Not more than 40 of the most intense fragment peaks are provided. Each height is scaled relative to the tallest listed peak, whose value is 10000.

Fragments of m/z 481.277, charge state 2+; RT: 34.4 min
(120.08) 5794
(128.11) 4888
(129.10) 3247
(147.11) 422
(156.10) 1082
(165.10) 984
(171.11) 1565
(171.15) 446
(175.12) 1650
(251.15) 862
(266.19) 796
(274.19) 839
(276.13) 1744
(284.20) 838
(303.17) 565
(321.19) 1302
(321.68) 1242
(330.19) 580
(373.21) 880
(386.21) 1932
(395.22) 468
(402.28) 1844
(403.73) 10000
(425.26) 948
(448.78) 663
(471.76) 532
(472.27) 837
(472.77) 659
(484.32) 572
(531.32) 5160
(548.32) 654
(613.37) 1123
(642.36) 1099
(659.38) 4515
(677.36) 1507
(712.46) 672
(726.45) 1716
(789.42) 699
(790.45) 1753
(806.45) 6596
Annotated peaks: y1 175.12, y2 274.19, y3 402.28, y4 531.32, y5 659.38, y5²⁺ 330.19, y6 806.45, y6²⁺ 403.73, b1 156.10, b2 303.17, y5-NH3 642.36, y5-H2O²⁺ 321.19, y5-NH3²⁺ 321.68, y6-NH3 789.42, y6-NH3²⁺ 395.22, a1 128.11, precursor-H2O²⁺ 472.27, precursor-NH3²⁺ 472.77, FQ internal 276.13, imm(F) 120.08
Best candidate: (ac)-IFQEKVR [80%]
Precursor neutral mass: 960.539 Da

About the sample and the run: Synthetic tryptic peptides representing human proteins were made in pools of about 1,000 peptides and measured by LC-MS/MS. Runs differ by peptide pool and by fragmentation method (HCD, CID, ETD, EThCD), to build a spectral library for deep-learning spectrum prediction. Sample conditions: run type: standard; material: synthetic tryptic peptide pool. Spectra were recorded on Orbitrap Fusion ETD using HCD fragmentation. No biological sample was used; the peptides were synthesised.